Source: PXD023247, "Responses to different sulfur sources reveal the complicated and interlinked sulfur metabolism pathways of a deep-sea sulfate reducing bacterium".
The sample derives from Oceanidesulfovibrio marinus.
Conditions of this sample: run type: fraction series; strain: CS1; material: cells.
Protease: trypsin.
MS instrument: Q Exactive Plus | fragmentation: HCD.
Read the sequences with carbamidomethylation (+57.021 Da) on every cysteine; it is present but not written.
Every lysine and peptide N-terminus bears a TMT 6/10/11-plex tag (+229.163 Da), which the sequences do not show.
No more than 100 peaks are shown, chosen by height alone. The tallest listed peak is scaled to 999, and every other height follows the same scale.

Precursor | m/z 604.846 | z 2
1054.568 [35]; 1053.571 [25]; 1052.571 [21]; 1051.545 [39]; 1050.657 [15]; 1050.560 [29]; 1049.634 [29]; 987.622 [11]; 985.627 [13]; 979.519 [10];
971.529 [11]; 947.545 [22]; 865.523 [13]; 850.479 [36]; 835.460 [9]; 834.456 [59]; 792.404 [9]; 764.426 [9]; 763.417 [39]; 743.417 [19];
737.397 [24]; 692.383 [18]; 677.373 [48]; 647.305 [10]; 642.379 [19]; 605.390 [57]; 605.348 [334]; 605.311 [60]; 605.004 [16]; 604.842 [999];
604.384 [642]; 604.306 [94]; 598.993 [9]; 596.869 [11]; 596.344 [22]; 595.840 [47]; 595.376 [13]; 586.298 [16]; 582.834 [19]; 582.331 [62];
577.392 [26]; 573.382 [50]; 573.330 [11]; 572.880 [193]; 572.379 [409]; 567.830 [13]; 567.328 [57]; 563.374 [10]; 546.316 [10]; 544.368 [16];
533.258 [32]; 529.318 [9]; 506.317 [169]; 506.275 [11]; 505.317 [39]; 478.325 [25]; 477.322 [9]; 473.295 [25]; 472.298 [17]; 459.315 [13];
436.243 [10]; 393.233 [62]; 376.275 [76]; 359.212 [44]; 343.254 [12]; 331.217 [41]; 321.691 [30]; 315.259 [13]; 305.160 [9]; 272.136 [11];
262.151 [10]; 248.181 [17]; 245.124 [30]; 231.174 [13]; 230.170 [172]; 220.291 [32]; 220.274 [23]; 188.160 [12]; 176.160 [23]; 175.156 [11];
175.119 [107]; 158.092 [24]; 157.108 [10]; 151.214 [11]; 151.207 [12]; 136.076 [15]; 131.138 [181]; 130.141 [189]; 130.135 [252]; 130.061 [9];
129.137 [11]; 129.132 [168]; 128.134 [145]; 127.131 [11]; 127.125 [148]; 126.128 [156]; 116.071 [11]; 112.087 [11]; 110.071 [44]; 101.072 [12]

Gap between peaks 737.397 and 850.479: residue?
Delta = 113.082; match: leucine or isoleucine (L/I) (residue mass 113.084).

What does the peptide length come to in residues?
It has 9 residues.

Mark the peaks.
imm. R-NH3 = 112.087, tag reporter = 126.128, tag reporter = 127.125, tag reporter = 127.131, tag reporter = 128.134, tag reporter = 129.132, tag reporter = 129.137, tag reporter = 130.135, tag reporter = 130.141, tag reporter = 131.138, imm. Y = 136.076, y1-H2O = 157.108, y1-NH3 = 158.092, y1 = 175.119, whole tag = 230.170, whole tag iso1 = 231.174, y2-NH3 = 245.124, y2 = 262.151, a1 = 331.217, b1 = 359.212, b2 = 472.298, b3 = 529.318, precursor-H2O++ = 595.840, precursor-H2O++ iso1 = 596.344, precursor++ = 604.842, precursor++ iso1 = 605.348, b4 = 692.383, y7 = 737.397, b5 = 763.417, b5 iso1 = 764.426, b6 = 834.456, b6 iso1 = 835.460, y8 = 850.479, b7 = 947.545

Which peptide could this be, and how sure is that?
* ELGYAAISR, probability 0.99
Probable second peptide in the scan: GMDNLQFR, 2+, precursor 605.32. Ions: b3 = 533.258, b4 = 647.305, y5 = 677.373, y6 = 792.404